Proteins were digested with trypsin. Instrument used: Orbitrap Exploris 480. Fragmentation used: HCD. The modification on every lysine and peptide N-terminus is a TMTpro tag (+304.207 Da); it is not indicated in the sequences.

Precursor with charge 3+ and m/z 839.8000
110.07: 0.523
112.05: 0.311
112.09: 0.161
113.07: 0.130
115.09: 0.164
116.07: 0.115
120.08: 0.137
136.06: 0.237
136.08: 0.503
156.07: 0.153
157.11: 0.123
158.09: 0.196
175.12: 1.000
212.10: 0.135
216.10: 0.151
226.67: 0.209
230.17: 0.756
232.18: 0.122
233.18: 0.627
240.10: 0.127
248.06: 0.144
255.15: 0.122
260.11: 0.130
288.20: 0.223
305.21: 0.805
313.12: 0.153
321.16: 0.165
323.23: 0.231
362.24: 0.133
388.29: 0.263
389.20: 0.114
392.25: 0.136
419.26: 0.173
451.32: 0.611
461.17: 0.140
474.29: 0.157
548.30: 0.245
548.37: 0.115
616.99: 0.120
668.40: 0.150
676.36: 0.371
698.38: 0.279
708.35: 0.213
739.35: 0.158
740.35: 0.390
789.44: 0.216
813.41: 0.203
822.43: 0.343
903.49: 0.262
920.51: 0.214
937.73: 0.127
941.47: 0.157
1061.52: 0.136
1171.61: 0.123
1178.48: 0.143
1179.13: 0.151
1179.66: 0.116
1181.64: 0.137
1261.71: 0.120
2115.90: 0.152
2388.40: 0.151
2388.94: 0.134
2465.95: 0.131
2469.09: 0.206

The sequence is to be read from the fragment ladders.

The neutral mass calculated from the precursor m/z 839.8000 and charge 3+ is 2516.378 Da.

With water plus a proton (19.018) as the starting point, the y ladder from the C-terminus reads:
y1 451.32: +432.30 = K(+304.21)
y(n) 698.38: +247.06 = a stretch of undetermined residues
y(n) 813.41: +115.03 = D
y(n) 941.47: +128.06 = Q
Beyond the last y ion, up to the whole peptide (MH+): 1575.92 = a stretch of undetermined residues

Start at 1.007 (a proton) and follow the b series from the N-terminus:
b1 362.24: +361.23 = G with the terminal +304.21
b2 419.26: +57.02 = G
b3 548.30: +129.04 = E
b4 676.36: +128.06 = Q
b5 789.44: +113.08 = L/I
b6 903.49: +114.05 = N

Given the precursor mass, the b ion at 903.49 and the y ion at 941.47 break bonds that are 673.43 apart: a stretch of undetermined residues

Sequence with mass gaps: GGEQLN<gap 673.43>QD<gap 247.06>K. L stands for leucine or isoleucine, which have the same mass.

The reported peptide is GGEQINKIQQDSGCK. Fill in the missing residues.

- K[+304.2071]IQ: calculated 673.445, observed 673.43
- SGC: calculated 247.063, observed 247.06
Total: 2516.384 Da calculated, 2516.378 Da from the precursor.

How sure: 99%
Ion assignments:
mz,ion
305.21,tag ion
362.24,b1
419.26,b2
451.32,y1
548.30,b3
668.40,b7^2
676.36,b4
698.38,y4
789.44,b5
813.41,y5
903.49,b6
941.47,y6